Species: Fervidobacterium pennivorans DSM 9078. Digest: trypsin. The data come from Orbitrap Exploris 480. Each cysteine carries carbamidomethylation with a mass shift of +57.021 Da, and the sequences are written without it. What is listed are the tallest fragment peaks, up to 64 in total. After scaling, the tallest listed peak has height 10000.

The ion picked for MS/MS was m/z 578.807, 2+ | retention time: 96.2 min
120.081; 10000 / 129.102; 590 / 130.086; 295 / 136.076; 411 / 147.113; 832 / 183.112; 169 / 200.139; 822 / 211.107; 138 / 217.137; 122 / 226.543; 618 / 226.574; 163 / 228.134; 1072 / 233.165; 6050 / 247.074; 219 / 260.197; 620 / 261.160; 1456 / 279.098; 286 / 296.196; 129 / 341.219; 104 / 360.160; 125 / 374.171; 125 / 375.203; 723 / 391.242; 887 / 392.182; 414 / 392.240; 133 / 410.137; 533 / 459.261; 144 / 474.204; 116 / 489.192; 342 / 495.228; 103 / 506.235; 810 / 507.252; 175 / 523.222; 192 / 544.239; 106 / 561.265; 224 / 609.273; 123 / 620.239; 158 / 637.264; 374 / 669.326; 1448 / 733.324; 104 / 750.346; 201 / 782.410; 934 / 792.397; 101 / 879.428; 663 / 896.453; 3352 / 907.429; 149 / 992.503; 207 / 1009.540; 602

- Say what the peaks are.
  y(1) 147.113; y(2) 260.197; y(3) 391.242; y(5) 669.326; y(6) 782.410; y(7) 896.453; y(8) 1009.540; b(2) 261.160; b(3) 375.203; y(1)-H2O 129.102; y(1)-NH3 130.086; y(7)-NH3 879.428; a(2) 233.165; internal LN-CO 200.139; internal LN 228.134; internal DM 247.074; internal YD 279.098; internal LNL 341.219; internal DML 360.160; internal LYD 392.182; internal YDM 410.137; internal LYDM 523.222; Imm-F 120.081; Imm-Y 136.076

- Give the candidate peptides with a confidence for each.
  FLNLYDMLK 99%